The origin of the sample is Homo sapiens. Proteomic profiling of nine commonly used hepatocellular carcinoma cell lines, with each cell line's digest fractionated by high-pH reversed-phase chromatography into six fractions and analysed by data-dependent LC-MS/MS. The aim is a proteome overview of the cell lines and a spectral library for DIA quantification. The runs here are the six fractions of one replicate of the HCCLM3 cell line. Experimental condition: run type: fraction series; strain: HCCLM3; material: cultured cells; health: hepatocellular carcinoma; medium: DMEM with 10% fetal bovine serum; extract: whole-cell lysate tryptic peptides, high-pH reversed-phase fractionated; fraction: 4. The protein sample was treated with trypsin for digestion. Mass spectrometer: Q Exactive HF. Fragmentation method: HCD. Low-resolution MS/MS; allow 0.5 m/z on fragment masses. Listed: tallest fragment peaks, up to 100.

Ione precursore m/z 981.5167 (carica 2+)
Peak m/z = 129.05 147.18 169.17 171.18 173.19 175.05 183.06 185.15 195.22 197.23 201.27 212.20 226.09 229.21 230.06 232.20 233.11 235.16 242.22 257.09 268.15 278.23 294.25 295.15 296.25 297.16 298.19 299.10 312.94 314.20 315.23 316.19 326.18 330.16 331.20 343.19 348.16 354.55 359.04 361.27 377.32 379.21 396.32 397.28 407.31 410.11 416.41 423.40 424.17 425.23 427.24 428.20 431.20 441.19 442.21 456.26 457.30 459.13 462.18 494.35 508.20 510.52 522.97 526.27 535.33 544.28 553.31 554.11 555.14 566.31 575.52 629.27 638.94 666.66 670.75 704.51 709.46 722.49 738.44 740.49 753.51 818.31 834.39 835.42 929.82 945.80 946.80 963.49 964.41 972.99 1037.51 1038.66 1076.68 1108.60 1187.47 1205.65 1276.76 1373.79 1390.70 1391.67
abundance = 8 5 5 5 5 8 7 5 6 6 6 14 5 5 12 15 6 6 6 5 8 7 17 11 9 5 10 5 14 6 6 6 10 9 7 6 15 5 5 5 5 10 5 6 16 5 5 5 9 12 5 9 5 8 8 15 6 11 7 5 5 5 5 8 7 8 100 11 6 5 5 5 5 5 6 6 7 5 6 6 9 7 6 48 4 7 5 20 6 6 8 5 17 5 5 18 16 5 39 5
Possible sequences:
* QTTQINAELKPYITEGR (0.99)
Mods: none
Elemental formula: C85H140N24O29
Monoisotopic mass: 1961.0218 Da
Precursor mass error: -1.5 ppm
Bond coverage: 14 of 16
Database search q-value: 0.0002
Protein: Oxidoreductase NAD-binding domain-containing protein 1 (OXNAD1, Q96HP4)
Residues: 248-264
Protein's organism: Homo sapiens
Observed mass: 1961.019 Da
Order not fixed by the main ion series: Q1-T2, Y12-I13
Identified fragments:
ion	m/z
y7	835.42
y12	1390.70
y8	963.49
y10	1205.65
y9	1076.68
y11	1276.76
y2	232.20
b2-H2O	212.20
b2	230.06
b4	459.13
b4-H2O	441.19
y1	175.05
a5	544.28
y4	462.18
b3	331.20
b7-NH3	740.49
y6	738.44
b3-NH3	314.20
y8 isotope	964.41
y3-H2O	343.19
y12-NH3	1373.79
y12 isotope	1391.67
y3	361.27
a4	431.20